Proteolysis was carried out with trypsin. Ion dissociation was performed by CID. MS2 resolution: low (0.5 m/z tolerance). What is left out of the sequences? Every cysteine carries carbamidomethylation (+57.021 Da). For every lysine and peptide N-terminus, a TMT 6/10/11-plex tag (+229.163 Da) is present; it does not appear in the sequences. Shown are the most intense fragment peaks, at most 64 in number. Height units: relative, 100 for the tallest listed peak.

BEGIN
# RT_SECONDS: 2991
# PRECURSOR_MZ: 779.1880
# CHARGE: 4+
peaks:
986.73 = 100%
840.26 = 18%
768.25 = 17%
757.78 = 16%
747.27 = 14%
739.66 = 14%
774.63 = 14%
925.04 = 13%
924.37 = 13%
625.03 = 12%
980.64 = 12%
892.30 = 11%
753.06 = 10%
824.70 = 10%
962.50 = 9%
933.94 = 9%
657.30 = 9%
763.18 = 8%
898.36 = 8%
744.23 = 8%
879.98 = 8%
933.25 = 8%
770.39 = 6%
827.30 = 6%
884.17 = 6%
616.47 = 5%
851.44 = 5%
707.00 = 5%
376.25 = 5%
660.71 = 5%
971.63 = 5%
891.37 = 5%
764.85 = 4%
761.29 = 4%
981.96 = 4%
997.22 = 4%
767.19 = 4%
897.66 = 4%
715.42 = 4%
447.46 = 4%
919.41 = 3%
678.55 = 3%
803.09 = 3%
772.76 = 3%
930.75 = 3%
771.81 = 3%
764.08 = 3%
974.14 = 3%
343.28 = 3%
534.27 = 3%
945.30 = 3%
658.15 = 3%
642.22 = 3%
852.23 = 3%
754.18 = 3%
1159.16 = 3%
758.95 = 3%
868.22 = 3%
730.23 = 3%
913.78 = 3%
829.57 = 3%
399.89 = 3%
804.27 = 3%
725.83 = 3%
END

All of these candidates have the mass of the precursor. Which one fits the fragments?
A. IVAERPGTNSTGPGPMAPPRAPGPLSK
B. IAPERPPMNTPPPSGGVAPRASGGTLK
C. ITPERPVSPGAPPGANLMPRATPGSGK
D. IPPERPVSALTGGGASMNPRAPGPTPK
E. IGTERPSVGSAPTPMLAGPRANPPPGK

(A)
Matching b and y ions: 30 for A, 11 for B, 6 for C, 10 for D and 10 for E.

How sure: 99%
Matched peaks: 343.28 (b1) | 376.25 (y1) | 625.03 (y10²⁺) | 739.66 (b20³⁺) | 763.18 (b21³⁺) | 774.63 (y13²⁺) | 803.09 (y14²⁺) | 851.44 (y15²⁺) | 879.98 (y16²⁺) | 898.36 (y7 or b16²⁺) | 930.75 (y17²⁺) | 933.94 (b17²⁺) | 974.14 (y18²⁺)